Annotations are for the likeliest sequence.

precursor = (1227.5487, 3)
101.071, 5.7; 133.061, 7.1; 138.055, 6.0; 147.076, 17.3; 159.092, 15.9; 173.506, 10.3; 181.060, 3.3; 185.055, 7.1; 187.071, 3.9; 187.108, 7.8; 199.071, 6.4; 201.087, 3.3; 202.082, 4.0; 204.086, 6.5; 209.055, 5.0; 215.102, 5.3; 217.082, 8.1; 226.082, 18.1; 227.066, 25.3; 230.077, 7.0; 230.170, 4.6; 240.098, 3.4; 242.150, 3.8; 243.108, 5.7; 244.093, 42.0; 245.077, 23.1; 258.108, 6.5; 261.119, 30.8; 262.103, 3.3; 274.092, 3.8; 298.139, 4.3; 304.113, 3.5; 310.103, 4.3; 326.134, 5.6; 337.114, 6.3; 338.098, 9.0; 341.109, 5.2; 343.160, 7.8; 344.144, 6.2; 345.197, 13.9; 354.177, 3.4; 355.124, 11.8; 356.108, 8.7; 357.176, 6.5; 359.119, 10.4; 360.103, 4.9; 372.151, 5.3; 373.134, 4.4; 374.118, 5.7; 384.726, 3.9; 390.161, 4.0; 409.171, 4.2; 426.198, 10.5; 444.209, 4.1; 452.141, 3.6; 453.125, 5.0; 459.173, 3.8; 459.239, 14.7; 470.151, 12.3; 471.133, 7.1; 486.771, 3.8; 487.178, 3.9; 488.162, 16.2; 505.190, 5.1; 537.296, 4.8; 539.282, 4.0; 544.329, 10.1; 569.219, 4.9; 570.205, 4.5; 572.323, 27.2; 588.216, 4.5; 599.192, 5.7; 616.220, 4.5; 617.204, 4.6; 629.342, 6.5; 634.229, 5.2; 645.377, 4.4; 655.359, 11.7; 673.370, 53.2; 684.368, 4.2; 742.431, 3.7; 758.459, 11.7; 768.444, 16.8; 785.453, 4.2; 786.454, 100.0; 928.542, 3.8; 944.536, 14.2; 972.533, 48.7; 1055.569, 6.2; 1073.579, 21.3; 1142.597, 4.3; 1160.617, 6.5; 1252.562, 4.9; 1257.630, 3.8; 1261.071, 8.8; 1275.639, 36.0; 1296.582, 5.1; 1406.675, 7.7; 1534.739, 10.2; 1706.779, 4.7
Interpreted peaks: 147.08 y1 +Q, 261.12 y2 +N, 390.16 y3 +E, 505.19 y4 +D, 634.23 y5 +E, 1252.56 y20²⁺, 230.08 b2 +DN, 343.16 b3 +L, 444.21 b4 +T, 1261.07 b20²⁺, 1296.58 b21²⁺ +A, 243.11 y2-H2O, 244.09 y2-NH3, 372.15 y3-H2O, 373.13 y3-NH3, 487.18 y4-H2O, 488.16 y4-NH3, 616.22 y5-H2O, 617.20 y5-NH3, 326.13 b3-NH3, 426.20 b4-H2O, 539.28 b5-H2O, 202.08 a2, 304.11 TSD internal, 341.11 DEN-H2O internal, 344.14 DVE internal, 356.11 EDE-H2O internal, 357.18 LQD internal, 359.12 DEN internal, 374.12 EDE internal, 459.17 DVED internal, 101.07 Q immonium, 159.09 W immonium, 230.17 cleaved tag
Candidate: DNLTLWTSDMQGDGEEQNK(+229.16)EALQDVEDENQ 0.90
Modifications: a TMT 6/10/11-plex tag on K19
Theoretical neutral mass: 3679.6271 Da
Mass error: -0.8 ppm
Share of listed intensity explained: 28%
Cleavages seen: 11 of 29
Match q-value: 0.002
Protein's organism: Homo sapiens

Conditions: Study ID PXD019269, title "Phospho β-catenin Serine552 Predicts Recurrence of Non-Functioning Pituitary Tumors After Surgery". The specimen is from Homo sapiens. Experimental condition: material: pituitary tumour tissue; clinical group: non-functioning pituitary tumour; extract: TiO2 phosphopeptide enrichment; tmt channels: non-invasive/non-recurrent (126), invasive (127, 129), recurrent (130); fraction: bRPLC fraction 11. enzyme=trypsin. Note that the data were acquired on LTQ Orbitrap with HCD fragmentation.